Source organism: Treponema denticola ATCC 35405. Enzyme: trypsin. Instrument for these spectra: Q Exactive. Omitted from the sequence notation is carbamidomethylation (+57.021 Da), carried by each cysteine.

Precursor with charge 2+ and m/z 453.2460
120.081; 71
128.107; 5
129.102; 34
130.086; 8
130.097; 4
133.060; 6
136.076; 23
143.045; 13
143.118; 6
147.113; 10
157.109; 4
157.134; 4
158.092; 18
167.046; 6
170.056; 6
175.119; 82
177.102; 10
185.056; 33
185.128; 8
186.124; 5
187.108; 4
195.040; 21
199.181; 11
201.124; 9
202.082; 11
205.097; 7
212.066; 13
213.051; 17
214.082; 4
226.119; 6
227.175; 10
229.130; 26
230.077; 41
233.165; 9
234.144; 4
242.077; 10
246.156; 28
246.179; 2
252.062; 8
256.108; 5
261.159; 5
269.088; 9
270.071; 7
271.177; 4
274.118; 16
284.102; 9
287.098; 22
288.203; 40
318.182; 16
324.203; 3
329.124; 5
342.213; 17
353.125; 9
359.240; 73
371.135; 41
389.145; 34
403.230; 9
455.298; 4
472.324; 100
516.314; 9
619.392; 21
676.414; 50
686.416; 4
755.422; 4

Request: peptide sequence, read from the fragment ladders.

In neutral form, the 2+ precursor at m/z 453.2460 has a mass of 904.477 Da.

Starting from water plus a proton (19.018), the y series reads from the C-terminus:
y1 175.119: +156.101 = R
y2 246.156: +71.037 = A
y3 359.240: +113.084 = L/I
y4 472.324: +113.084 = L/I
y5 619.392: +147.068 = F
y6 676.414: +57.022 = G
Interval from the last y ion to the full peptide (MH+): 229.07 = maybe D + N; order not shown

b series, reading in from the N-terminus, initial value a proton (1.007):
b2 230.077: +229.070 = maybe D + N; order not shown
b3 287.098: +57.021 = G

These steps get as far as {229.070}GFLLAR, leaving the gaps open. L stands for leucine or isoleucine, which have the same mass.

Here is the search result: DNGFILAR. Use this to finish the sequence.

229.070: DN, 229.070 by calculation
The whole peptide comes to 904.477 Da, against 904.477 measured.

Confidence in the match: high, 99%
Peak annotations:
175.119: y1
246.156: y2
359.240: y3
472.324: y4
619.392: y5
676.414: y6
230.077: b2
287.098: b3
157.109: y1-H2O
158.092: y1-NH3
229.130: y2-NH3
342.213: y3-NH3
455.298: y4-NH3
212.066: b2-H2O
213.051: b2-NH3
269.088: b3-H2O
270.071: b3-NH3
202.082: a2
157.134: internal LA-CO
177.102: internal GF-CO
185.128: internal LA
199.181: internal IL-CO
205.097: internal GF
227.175: internal IL
233.165: internal FI-CO
261.159: internal FI
318.182: internal GFI
120.081: imm. F